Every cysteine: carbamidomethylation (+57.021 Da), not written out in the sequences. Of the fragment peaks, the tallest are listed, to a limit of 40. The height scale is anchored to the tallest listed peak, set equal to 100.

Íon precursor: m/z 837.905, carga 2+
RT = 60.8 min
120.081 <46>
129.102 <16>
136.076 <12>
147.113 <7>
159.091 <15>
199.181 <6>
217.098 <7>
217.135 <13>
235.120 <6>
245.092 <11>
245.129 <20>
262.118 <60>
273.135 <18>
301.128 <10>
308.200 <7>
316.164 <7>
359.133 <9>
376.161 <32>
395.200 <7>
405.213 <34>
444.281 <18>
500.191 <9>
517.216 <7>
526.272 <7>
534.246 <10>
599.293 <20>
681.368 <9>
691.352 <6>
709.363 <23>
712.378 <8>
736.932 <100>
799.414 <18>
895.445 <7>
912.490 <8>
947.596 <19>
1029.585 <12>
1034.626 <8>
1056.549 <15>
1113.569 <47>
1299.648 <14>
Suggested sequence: FNNWGGSLSIGHPFAA (near certain)
Mods: none; Chemical formula: C78H107N21O21; Monoisotopic mass: 1673.7950 Da; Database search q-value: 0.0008; Termini: one end was not made by the enzyme
Explained peaks: {"405.213": "y4", "599.293": "y6", "712.378": "y7", "799.414": "y8", "912.490": "y9", "1056.549": "y11", "1113.569": "y12", "1299.648": "y13", "262.118": "b2", "376.161": "b3", "245.092": "b2-NH3", "359.133": "b3-NH3", "217.135": "internal-PF-CO", "235.120": "internal-HP", "245.129": "internal-PF", "273.135": "internal-NW-CO", "301.128": "internal-NW", "316.164": "internal-PFA", "120.081": "Imm-F", "159.091": "Imm-W"}

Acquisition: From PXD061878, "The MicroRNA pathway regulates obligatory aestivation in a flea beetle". The sample material stems from Psylliodes chrysocephalus. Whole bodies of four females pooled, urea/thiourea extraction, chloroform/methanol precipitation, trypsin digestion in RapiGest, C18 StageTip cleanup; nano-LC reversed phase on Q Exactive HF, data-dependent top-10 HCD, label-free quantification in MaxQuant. The sample: material: whole body, adult females (pool of 4). Proteins were digested with trypsin. MS2 fragmentation method: HCD.